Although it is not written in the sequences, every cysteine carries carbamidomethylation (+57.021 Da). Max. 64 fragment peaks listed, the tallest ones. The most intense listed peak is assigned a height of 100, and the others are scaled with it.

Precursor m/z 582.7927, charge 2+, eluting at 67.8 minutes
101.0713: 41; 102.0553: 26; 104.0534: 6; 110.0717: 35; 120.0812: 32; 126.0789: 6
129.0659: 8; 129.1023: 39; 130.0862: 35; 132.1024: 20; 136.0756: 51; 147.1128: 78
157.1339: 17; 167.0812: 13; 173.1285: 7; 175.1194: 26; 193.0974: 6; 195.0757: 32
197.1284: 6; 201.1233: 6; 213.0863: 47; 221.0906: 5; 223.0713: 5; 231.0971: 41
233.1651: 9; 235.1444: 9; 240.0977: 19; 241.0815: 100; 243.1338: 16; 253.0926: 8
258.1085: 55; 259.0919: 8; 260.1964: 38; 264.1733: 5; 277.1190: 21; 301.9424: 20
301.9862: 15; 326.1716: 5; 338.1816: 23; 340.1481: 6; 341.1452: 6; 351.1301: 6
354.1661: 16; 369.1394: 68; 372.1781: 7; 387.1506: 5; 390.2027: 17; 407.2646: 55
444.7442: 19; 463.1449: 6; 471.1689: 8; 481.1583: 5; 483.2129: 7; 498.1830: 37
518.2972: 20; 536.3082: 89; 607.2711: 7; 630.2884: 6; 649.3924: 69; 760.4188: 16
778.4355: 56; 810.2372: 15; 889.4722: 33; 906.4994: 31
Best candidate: EEQEIEFIK - 99%
PTMs: none | Formula: C52H81N11O19 | Calculated monoisotopic mass: 1163.5710 Da | Share of listed intensity explained: 70% | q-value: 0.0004 | Precursor neutral mass: 1163.571 Da | Order taken from the database: none
Assignments: imm Q = 101.0713, a1 = 102.0553, imm F = 120.0812, y1-H2O = 129.1023, y1-NH3 = 130.0862, y1 = 147.1128, a2 = 231.0971, int EQ-H2O = 240.0977, b2-H2O = 241.0815, int EI = 243.1338, int EQ = 258.1085, b2 = 259.0919, y2 = 260.1964, int EF = 277.1190, int EIE-H2O = 354.1661, b3-H2O = 369.1394, int EIE = 372.1781, b3 = 387.1506, int IEF = 390.2027, y3 = 407.2646, y7-H2O++ = 444.7442, b4-H2O = 498.1830, y4-H2O = 518.2972, y4 = 536.3082, y5 = 649.3924, y6-H2O = 760.4188, y6 = 778.4355, y7-NH3 = 889.4722, y7 = 906.4994

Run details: Sample species: Arabidopsis thaliana. Experimental condition: strain: Columbia-0; genotype: wild type. The proteins underwent trypsin digestion. Fragmentation was carried out by HCD, with Q Exactive HF as the instrument.